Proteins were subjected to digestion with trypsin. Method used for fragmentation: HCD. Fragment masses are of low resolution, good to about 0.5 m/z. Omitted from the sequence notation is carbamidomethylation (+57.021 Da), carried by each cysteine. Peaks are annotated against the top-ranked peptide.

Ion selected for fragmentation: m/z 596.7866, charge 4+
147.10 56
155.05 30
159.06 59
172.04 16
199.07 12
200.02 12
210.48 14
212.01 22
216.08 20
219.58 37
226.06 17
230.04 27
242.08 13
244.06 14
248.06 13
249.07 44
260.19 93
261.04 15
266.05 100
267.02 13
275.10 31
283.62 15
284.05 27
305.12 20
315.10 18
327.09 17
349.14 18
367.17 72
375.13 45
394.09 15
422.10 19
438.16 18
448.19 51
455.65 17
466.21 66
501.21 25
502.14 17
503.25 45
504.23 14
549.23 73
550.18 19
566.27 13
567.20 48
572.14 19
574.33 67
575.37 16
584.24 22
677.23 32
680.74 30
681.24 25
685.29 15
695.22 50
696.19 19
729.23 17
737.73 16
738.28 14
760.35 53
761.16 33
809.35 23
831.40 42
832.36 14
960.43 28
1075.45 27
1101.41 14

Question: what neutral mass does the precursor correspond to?
A neutral mass of 2383.117 Da follows from (m/z − 1.00728) × 4.

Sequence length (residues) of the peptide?
21 residues long.

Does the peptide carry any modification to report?
No reportable modification.

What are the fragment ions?
147.10 is y(1) +K; 260.19 is y(2) +L; 375.13 is y(3) +D; 503.25 is y(4) +K; 574.33 is y(5) +A; 760.35 is y(6) +W; 831.40 is y(7) +A; 960.43 is y(8) +E; 1075.45 is y(9) +D; 680.74 is y(12)^2+ +GNN; 737.73 is y(13)^2+ +N; 266.05 is b(2) +HQ; 367.17 is b(3) +T; 466.21 is b(4) +V; 567.20 is b(5) +T; 284.05 is b(5)^2+; 695.22 is b(6) +Q; 809.35 is b(7) +N; 455.65 is b(8)^2+ +T; 242.08 is y(2)-H2O; 248.06 is b(2)-H2O; 249.07 is b(2)-NH3; 349.14 is b(3)-H2O; 448.19 is b(4)-H2O; 549.23 is b(5)-H2O; 677.23 is b(6)-H2O; 438.16 is a(4); 159.06 is imm(W); 504.23 is y(4) 13C; 575.37 is y(5) 13C; 696.19 is b(6) 13C; 761.16 is y(6) 13C; 832.36 is y(7) 13C

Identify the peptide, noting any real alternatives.
HQTVTQNTNGNNDEAWAKDLK (confident, 99%)